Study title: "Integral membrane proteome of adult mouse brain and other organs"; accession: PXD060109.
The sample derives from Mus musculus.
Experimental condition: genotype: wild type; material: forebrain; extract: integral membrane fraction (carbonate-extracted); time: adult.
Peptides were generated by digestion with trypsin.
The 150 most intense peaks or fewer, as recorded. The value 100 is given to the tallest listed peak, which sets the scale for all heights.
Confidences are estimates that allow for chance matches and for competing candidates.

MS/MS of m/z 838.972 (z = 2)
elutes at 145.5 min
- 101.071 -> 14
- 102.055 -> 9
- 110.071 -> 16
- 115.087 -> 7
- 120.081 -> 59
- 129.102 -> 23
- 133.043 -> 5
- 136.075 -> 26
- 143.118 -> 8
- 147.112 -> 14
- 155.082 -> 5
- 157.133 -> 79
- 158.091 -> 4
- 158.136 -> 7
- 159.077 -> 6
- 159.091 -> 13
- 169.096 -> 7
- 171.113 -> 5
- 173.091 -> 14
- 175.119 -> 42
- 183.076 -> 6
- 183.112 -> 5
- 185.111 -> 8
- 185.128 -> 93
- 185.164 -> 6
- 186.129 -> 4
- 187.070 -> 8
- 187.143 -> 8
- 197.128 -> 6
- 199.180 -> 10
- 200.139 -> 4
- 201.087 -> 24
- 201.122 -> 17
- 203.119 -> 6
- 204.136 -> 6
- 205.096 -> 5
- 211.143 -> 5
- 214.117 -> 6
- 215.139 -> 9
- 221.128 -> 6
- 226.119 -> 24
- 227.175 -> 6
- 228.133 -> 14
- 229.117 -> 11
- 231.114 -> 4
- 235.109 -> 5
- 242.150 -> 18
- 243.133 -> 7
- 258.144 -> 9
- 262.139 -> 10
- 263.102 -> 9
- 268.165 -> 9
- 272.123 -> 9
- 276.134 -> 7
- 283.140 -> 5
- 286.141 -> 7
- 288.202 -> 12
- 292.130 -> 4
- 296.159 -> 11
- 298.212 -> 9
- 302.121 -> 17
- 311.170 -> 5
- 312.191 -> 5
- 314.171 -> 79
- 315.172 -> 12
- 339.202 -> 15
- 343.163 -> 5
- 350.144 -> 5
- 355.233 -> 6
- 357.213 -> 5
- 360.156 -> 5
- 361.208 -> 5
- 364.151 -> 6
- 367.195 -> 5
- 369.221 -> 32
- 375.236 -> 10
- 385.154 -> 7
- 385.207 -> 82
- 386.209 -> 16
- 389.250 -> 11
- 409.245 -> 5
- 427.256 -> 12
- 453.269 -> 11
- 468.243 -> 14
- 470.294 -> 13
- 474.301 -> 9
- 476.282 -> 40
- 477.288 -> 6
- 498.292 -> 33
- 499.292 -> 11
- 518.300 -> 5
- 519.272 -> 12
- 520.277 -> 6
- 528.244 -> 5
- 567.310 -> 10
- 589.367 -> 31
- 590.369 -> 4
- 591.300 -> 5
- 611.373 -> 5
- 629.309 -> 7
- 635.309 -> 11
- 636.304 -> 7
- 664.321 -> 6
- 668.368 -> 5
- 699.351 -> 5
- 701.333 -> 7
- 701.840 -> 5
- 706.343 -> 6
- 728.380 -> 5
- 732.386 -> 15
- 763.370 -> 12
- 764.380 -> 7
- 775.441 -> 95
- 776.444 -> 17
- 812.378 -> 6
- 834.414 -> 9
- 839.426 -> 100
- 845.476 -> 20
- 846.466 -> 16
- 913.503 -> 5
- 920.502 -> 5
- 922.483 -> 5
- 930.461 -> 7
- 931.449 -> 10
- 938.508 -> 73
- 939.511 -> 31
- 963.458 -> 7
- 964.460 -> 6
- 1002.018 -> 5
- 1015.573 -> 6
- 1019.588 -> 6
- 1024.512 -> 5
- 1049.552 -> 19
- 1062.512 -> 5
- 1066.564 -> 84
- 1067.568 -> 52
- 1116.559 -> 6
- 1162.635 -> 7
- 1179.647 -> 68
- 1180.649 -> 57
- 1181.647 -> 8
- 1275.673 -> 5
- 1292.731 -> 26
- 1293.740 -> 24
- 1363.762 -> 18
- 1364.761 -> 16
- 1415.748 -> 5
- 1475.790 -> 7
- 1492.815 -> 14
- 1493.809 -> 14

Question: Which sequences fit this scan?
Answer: AIEALLQYWISTLR
Assignment confidence: 99%
Could also be: none close

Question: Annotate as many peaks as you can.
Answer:
mz,ion
101.071,imm Q
102.055,imm E
136.075,imm Y
157.133,a(2)
158.091,y(1)-NH3
158.136,a(2) M+1
159.091,imm W
173.091,internal EA-CO
175.119,y(1)
183.076,internal EA-H2O
183.112,internal IS-H2O
185.128,b(2)
187.143,internal TL-CO
197.128,internal TL-H2O
199.180,internal LL-CO
201.087,internal EA
201.122,internal IS
215.139,internal TL
227.175,internal LL
242.150,internal LQ
243.133,internal IE
288.202,y(2)
292.130,internal QY
296.159,b(3)-H2O
298.212,internal ALL
314.171,b(3)
315.172,b(3) M+1
355.233,internal LLQ
357.213,a(4)
367.195,b(4)-H2O
385.207,b(4)
386.209,b(4) M+1
389.250,y(3)
427.256,internal IEAL
470.294,a(5)
476.282,y(4)
477.288,y(4) M+1
498.292,b(5)
499.292,b(5) M+1
518.300,internal LLQY
589.367,y(5)
590.369,y(5) M+1
611.373,b(6)
775.441,y(6)
776.444,y(6) M+1
920.502,y(7)-H2O
938.508,y(7)
939.511,y(7) M+1
1066.564,y(8)
1067.568,y(8) M+1
1179.647,y(9)
1180.649,y(9) M+1
1181.647,y(9) M+2
1292.731,y(10)
1293.740,y(10) M+1
1363.762,y(11)
1364.761,y(11) M+1
1475.790,y(12)-NH3
1492.815,y(12)
1493.809,y(12) M+1